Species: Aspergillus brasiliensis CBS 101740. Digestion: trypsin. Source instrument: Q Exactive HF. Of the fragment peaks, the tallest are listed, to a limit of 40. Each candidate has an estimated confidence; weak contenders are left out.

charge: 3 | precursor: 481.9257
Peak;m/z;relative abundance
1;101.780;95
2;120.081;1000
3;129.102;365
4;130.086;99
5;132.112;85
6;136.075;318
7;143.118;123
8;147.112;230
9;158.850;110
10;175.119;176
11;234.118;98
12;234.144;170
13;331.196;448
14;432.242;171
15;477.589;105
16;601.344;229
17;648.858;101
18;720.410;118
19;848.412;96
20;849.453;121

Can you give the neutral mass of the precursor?
1442.755 Da, where the mass equals 3 times (m/z − 1.00728).

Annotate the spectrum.
  147.112 y1+ +K
  234.144 y2+ +S
  331.196 y3+ +P
  432.242 y4+ +T
  601.344 b5+
  849.453 b7+ +FT
  129.102 y1-H2O+
  130.086 y1-NH3+
  120.081 Imm-F
  136.075 Imm-Y

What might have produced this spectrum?
FVRPTFTYTPSK 0.99

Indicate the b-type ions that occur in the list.
b5 and b7.

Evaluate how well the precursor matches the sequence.
The theoretical value, m/z 481.9259, yields a relative error of -0.4 ppm.

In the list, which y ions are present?
y1, y2, y3 and y4.

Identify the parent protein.
NADH dehydrogenase [ubiquinone] 1 alpha subcomplex subunit 13 (ASPBRDRAFT_43482, A0A1L9UKN1), residues 105 to 116.